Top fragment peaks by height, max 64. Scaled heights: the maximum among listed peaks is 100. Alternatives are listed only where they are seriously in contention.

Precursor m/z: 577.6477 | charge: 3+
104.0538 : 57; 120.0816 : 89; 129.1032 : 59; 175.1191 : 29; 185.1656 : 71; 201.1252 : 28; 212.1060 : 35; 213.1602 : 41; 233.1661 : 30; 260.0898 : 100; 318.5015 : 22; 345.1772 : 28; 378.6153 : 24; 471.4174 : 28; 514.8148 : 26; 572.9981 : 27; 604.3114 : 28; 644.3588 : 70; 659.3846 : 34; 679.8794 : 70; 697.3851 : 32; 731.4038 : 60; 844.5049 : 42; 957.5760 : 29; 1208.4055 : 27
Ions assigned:
175.1191 y1 +R
731.4038 y6
844.5049 y7 +L
957.5760 y8 +L
514.8148 y9++ +A
644.3588 y12++ +GAM
679.8794 y13++ +A
260.0898 b3 +SGD
104.0538 Imm-M
Rank 1: SGDIAGAMALLKEIGER
How sure: 99%
Also possible: none
Intensity explained: 45%
Cleavages seen: 8 of 16
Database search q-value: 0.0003
Protein: DNA primase (dnaG, A0A8S0XDF1)
Order not shown by the fragments: S1-D3, G6-M8, K12-E16

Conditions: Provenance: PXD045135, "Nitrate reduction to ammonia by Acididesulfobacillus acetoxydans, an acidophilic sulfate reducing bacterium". Species sampled: Acididesulfobacillus acetoxydans. Sample conditions: strain: DSM 29876; material: cells; medium: anoxic basal medium with glycerol and yeast extract; time: mid-exponential phase; treatment: nitrate as electron acceptor (20 mM nitrate). Peptides were produced with trypsin as the protease. MS instrument: Orbitrap Exploris 480 | fragmentation: HCD.